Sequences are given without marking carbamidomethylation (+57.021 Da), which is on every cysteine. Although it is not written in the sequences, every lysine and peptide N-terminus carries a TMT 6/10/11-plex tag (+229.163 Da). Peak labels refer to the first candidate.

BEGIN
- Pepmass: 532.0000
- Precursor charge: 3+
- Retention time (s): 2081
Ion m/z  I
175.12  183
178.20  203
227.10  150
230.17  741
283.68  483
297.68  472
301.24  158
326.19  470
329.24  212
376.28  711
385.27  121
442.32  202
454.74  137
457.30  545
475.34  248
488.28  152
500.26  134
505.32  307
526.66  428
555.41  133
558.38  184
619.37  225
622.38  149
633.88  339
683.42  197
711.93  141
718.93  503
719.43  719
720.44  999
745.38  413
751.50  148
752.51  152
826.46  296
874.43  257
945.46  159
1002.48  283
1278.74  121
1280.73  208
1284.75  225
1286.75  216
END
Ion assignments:
mz,ion
230.17,whole tag
301.24,a1
329.24,b1
376.28,y1
442.32,b2
505.32,y2
555.41,b3
751.50,b5-NH3
826.46,y5
Putative peptide: VLLGRPSHEK
Posterior probability: 99%
Modifications: only the fixed ones
Formula: C66[13C]8H126N18[15N]2O18
Calculated mass: 1592.9768 Da
Matched intensity: 24%
Organism: Mus musculus
Measured neutral mass: 1592.978 Da

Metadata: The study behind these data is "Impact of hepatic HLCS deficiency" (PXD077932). This sample is of Mus musculus origin. Sample conditions: run type: fraction series; material: liver; genotype: Hlcs floxed; time: 24 h fasted; tmt mix: eGFP-injected control and iCre-injected Hlcs liver knockout; fraction: 12. Protein digestion was performed with trypsin. The peptide ions were fragmented by HCD; the mass spectrometer was Orbitrap Fusion Lumos.